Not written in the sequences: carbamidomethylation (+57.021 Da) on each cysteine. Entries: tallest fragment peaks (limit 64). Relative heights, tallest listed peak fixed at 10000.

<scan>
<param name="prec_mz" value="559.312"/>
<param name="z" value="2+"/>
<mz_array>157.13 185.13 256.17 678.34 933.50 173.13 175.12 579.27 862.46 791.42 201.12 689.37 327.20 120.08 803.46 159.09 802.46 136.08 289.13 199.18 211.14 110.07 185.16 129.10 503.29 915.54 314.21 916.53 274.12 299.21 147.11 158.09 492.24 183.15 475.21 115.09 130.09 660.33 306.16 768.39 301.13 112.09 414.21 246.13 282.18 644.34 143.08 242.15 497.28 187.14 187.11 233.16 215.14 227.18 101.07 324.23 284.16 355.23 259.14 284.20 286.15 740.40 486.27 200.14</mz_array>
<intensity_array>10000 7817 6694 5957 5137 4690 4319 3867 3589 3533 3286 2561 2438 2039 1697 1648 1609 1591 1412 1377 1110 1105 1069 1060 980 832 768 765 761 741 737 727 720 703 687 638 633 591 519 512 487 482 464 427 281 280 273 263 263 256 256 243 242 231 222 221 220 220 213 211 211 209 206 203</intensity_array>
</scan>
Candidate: ALAAIVSWMR (confidence 0.99)
Modified residues: none
Elemental formula: C51H84N14O12S
Intensity explained: 65%
Bond coverage: 8 of 9
From protein: Ubiquinol cytochrome-c reductase assembly protein Cbp3 (NCU00057, Q7RW42)
Residues: 266-275
Marked peaks: a_2 = 157.13; b_2 = 185.13; b_3 = 256.17; y_5 = 678.34; y_8 = 933.50; y_1 = 175.12; y_4 = 579.27; y_7 = 862.46; y_6 = 791.42; b_4 = 327.20; Imm-W = 159.09; y_2-NH3 = 289.13; SW internal = 274.12; a_4 = 299.21; y_1-NH3 = 158.09; y_3 = 492.24; y_3-NH3 = 475.21; AA-CO internal = 115.09; y_5-H2O = 660.33; y_2 = 306.16; Imm-R-NH3 = 112.09; AA internal = 143.08; VS internal = 187.11; AAIV internal = 355.23; AIV internal = 284.20; IVSW internal = 486.27

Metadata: Origin (species): Neurospora crassa. Recorded for this sample: strain: FGSC 2489; genotype: wild type; medium: Vogel's salts, pre-grown on 2% sucrose; treatment: glucomannodextrins; dose: 2 mM; time: 2 minute. Digestion was done with trypsin. Data were collected on Q Exactive.